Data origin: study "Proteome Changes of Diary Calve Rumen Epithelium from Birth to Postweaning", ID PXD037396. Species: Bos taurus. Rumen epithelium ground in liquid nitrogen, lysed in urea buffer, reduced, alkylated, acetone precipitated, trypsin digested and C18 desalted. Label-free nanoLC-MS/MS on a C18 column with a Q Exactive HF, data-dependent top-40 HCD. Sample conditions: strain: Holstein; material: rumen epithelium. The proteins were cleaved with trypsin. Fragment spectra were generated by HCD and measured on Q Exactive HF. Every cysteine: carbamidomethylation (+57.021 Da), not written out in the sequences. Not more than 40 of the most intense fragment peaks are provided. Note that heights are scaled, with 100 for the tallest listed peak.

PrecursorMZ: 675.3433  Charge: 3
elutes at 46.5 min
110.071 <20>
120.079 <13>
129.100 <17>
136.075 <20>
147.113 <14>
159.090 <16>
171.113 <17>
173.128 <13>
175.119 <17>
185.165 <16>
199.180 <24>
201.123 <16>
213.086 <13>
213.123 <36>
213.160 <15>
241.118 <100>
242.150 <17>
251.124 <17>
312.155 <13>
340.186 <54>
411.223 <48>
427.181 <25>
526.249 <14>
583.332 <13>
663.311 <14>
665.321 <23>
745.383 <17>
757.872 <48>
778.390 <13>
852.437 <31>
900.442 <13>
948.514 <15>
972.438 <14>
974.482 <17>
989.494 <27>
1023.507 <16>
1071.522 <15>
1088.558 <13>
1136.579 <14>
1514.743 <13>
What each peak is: 147.113 is y1 | 583.332 is y4 | 852.437 is y7 | 989.494 is y8 | 1088.558 is y9 | 1514.743 is y13 | 757.872 is y13^2 | 241.118 is b2 | 340.186 is b3 | 411.223 is b4 | 778.390 is y6-NH3 | 1071.522 is y9-NH3 | 213.123 is a2 | 171.113 is int(VA) | 213.086 is int(PD) | 312.155 is int(VPD) | 427.181 is int(PDVD) | 526.249 is int(PDVDV) | 663.311 is int(PDVDVH) | 110.071 is immonium H | 159.090 is immonium W
ID: [Delta:H(2)C(2)]-VDVAVPDVDVHGPDWHLK, probability 0.85
Modifications: an acetaldehyde adduct on the N-terminus
Monoisotopic mass: 2023.0163 Da
Mass error: -4.1 ppm
Matched intensity: 64%
Bond coverage: 9 of 17
Organism: Bos taurus
Precursor neutral mass: 2023.008 Da
Order not fixed by the main ion series: V1-D2, P6-D9, G12-D14, W15-L17